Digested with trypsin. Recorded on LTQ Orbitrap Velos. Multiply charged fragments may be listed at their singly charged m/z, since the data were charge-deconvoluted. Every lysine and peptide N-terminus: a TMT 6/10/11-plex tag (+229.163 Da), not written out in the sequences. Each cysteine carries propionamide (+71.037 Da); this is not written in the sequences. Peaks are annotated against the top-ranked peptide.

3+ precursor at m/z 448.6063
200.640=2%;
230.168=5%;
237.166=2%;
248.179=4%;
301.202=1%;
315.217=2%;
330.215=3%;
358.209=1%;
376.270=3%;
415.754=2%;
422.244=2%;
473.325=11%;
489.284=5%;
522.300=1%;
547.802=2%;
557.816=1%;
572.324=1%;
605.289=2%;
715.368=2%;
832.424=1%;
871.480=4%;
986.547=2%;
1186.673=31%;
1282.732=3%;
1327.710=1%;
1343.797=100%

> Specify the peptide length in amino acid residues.
It contains 8 residues.

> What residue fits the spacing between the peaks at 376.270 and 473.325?
The interval measures 97.055 and matches proline (P), residue mass 97.053.

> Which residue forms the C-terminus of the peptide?
Lysine, i.e. K.

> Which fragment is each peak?
ion	m/z
whole tag	230.17
y2^2	237.17
b1	301.20
y3^2	315.22
y1	376.27
y2	473.33
b3	489.28
y7^2	522.30
b5	715.37
b6	871.48
precursor	1343.80

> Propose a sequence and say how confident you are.
ATSPQ[+0.9840]RPK [very strong, 98%]